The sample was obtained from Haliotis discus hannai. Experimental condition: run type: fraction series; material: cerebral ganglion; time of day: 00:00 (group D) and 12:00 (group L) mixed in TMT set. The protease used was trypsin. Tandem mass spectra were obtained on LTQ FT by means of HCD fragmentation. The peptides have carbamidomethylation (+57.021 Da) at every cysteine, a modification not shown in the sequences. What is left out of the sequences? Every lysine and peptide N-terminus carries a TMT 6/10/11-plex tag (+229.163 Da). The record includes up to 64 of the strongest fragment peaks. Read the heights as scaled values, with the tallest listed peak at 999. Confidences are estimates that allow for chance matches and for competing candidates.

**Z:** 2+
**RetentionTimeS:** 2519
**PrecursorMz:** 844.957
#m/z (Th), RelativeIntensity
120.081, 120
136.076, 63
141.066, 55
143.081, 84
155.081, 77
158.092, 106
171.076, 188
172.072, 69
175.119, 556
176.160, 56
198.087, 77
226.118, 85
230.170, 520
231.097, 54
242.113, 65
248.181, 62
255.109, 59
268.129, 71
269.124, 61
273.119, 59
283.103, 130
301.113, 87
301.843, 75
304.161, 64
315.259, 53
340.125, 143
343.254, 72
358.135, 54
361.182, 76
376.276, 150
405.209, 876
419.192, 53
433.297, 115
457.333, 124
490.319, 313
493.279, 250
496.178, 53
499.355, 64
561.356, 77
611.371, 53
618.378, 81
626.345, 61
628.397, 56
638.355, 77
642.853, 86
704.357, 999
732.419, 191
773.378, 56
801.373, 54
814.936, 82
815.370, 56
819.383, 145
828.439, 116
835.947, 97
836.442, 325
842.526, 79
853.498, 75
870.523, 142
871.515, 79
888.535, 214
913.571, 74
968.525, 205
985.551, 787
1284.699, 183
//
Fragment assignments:
175.119 → y1
304.161 → y2
405.209 → y3
704.357 → y6
819.383 → y7
343.254 → b1
499.355 → b2
628.397 → b3
870.523 → b5
985.551 → b6
493.279 → b6(2+)
1284.699 → b9
642.853 → b9(2+)
158.092 → y1-NH3
801.373 → y7-H2O
611.371 → b3-NH3
853.498 → b5-NH3
968.525 → b6-NH3
315.259 → a1
842.526 → a5
835.947 → p-H2O(2+)
836.442 → p-NH3(2+)
231.097 → int TE
230.170 → cleaved tag
Possible sequences:
1) IRELEDALDTER	0.99
Mods: only the fixed ones | Formula: C68[13C]4H122N19[15N]O26 | Backbone bonds with an ion: 8 of 11 | Observed mass: 1687.899 Da